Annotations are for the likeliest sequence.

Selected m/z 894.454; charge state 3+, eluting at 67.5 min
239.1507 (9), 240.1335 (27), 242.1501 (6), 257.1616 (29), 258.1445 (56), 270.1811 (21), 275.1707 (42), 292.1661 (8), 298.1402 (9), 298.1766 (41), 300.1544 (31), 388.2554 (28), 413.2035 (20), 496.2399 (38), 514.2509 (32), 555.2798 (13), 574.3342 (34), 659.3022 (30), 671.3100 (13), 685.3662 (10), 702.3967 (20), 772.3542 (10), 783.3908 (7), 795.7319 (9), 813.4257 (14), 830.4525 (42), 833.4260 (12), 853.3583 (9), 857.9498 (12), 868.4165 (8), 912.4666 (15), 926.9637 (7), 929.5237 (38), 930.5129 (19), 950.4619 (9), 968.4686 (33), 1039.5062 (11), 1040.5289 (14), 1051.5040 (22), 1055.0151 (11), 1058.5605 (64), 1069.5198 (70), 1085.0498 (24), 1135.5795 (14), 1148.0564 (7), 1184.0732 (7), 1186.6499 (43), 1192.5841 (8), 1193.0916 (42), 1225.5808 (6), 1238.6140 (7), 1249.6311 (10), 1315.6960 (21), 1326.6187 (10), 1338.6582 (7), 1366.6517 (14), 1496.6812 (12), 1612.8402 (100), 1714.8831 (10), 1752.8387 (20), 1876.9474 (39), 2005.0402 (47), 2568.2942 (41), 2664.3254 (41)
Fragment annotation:
m/z 242.1501: int(IQ)
m/z 257.1616: y2-H2O
m/z 258.1445: y2-NH3
m/z 270.1811: a3
m/z 275.1707: y2
m/z 292.1661: int(YK)
m/z 298.1402: int(PAE)
m/z 298.1766: b3
m/z 300.1544: int(ALD)
m/z 388.2554: y3
m/z 413.2035: b4
m/z 496.2399: b5-H2O
m/z 514.2509: b5
m/z 555.2798: int(PAEEK)
m/z 574.3342: y4
m/z 659.3022: b6-H2O
m/z 685.3662: y5-NH3
m/z 702.3967: y5
m/z 813.4257: y6-NH3
m/z 830.4525: y6
m/z 868.4165: b15-NH3++
m/z 929.5237: y7
m/z 950.4619: b8-H2O
m/z 968.4686: b8
m/z 1051.5040: b9-H2O
m/z 1058.5605: y8
m/z 1069.5198: b9
m/z 1184.0732: y19-NH3++
m/z 1186.6499: y9
m/z 1192.5841: y19++
m/z 1315.6960: y10
m/z 1338.6582: a12
m/z 1366.6517: b12
m/z 1612.8402: y13
m/z 1752.8387: b15
m/z 1876.9474: y15
m/z 2005.0402: y16
m/z 2568.2942: y21
Sequence: (ac)-AALDTYKYTPAEEKEVQQWIQK (99%)
Cleavages seen: 17 of 21; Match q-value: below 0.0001; Taxon: Sordaria macrospora; Order taken from the database: A2-L3, P10-E12, Q21-K22

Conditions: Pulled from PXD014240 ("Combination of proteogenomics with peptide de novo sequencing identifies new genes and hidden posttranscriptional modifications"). This one is from Sordaria macrospora. The sample: strain: R19027 (wild type); genotype: wild type; genome: PRJNA391581; material: mycelium; time: 7 days; medium: BMM liquid medium; method: trypsin digestion, pH 8. Digestion: trypsin.